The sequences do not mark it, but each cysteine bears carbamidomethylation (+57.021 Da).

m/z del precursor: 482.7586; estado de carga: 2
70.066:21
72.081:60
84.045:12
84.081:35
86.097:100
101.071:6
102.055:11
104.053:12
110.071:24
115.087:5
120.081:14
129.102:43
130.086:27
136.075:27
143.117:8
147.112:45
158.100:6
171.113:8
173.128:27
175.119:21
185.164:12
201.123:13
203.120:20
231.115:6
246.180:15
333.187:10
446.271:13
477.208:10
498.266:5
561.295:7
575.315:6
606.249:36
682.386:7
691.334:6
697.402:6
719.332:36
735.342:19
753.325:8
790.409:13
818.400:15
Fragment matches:
* 86.10 = immonium L/I
* 72.08 = immonium V
* 147.11 = y1
* 129.10 = y1-H2O
* 719.33 = b5
* 606.25 = b4
* 84.08 = immonium K-NH3
* 130.09 = y1-NH3
* 136.08 = immonium Y
* 818.40 = b6
* 246.18 = y2
* 790.41 = a6
* 84.05 = immonium E-H2O
* 102.06 = immonium E
* 477.21 = b3
* 691.33 = a5
Sequence: [+42.0106]-RYDEIVK [0.75]

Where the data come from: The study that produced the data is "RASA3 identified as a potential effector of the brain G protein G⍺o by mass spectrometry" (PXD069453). Organism: Mus musculus. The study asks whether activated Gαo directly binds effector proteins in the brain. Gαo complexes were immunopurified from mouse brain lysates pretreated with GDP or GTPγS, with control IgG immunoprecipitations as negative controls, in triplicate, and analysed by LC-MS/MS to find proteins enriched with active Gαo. Conditions of this sample: material: whole brain lysate immunoprecipitate; treatment: anti-Gαo IP, GDP; dose: 100 µM nucleotide; extract: gel plug in-gel tryptic digest. Proteins were digested with trypsin. Run on Q Exactive Plus.